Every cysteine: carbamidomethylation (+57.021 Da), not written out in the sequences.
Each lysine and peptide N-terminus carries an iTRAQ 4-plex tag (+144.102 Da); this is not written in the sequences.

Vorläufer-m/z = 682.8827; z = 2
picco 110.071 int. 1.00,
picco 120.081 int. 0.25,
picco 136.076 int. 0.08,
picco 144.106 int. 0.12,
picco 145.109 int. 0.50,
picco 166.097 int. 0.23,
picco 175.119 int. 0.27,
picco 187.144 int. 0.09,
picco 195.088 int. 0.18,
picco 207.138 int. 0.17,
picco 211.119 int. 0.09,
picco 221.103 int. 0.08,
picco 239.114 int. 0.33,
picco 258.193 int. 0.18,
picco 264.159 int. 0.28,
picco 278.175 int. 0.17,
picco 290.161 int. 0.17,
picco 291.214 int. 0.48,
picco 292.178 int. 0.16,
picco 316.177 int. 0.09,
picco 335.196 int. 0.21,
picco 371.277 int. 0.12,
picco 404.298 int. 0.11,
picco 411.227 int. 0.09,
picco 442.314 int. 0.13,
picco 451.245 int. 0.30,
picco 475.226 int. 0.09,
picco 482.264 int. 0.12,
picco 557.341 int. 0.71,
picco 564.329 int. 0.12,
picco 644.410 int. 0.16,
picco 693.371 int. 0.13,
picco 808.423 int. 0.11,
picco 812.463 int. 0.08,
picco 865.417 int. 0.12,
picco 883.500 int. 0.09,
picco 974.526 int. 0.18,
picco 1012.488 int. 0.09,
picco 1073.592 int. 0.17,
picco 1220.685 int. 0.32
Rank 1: FVTNDAATILR
Assignment confidence: 70%
Neutral mass: 1363.751 Da
Ion assignments:
picco 110.071 int. 1.00 = unassigned,
picco 120.081 int. 0.25 = Imm-F,
picco 136.076 int. 0.08 = unassigned,
picco 144.106 int. 0.12 = unassigned,
picco 145.109 int. 0.50 = tag ion,
picco 166.097 int. 0.23 = unassigned,
picco 175.119 int. 0.27 = y1,
picco 187.144 int. 0.09 = unassigned,
picco 195.088 int. 0.18 = unassigned,
picco 207.138 int. 0.17 = unassigned,
picco 211.119 int. 0.09 = unassigned,
picco 221.103 int. 0.08 = unassigned,
picco 239.114 int. 0.33 = unassigned,
picco 258.193 int. 0.18 = unassigned,
picco 264.159 int. 0.28 = unassigned,
picco 278.175 int. 0.17 = unassigned,
picco 290.161 int. 0.17 = unassigned,
picco 291.214 int. 0.48 = unassigned,
picco 292.178 int. 0.16 = b1,
picco 316.177 int. 0.09 = unassigned,
picco 335.196 int. 0.21 = unassigned,
picco 371.277 int. 0.12 = unassigned,
picco 404.298 int. 0.11 = unassigned,
picco 411.227 int. 0.09 = unassigned,
picco 442.314 int. 0.13 = unassigned,
picco 451.245 int. 0.30 = unassigned,
picco 475.226 int. 0.09 = unassigned,
picco 482.264 int. 0.12 = unassigned,
picco 557.341 int. 0.71 = unassigned,
picco 564.329 int. 0.12 = unassigned,
picco 644.410 int. 0.16 = y6,
picco 693.371 int. 0.13 = unassigned,
picco 808.423 int. 0.11 = unassigned,
picco 812.463 int. 0.08 = unassigned,
picco 865.417 int. 0.12 = unassigned,
picco 883.500 int. 0.09 = unassigned,
picco 974.526 int. 0.18 = y9,
picco 1012.488 int. 0.09 = unassigned,
picco 1073.592 int. 0.17 = y10,
picco 1220.685 int. 0.32 = unassigned

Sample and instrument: The analysed material came from Mus musculus. Sample conditions: material: sperm; itraq mix: Cmtm4 knockout and wild type. For digestion, trypsin was used. Instrument for these spectra: Q Exactive.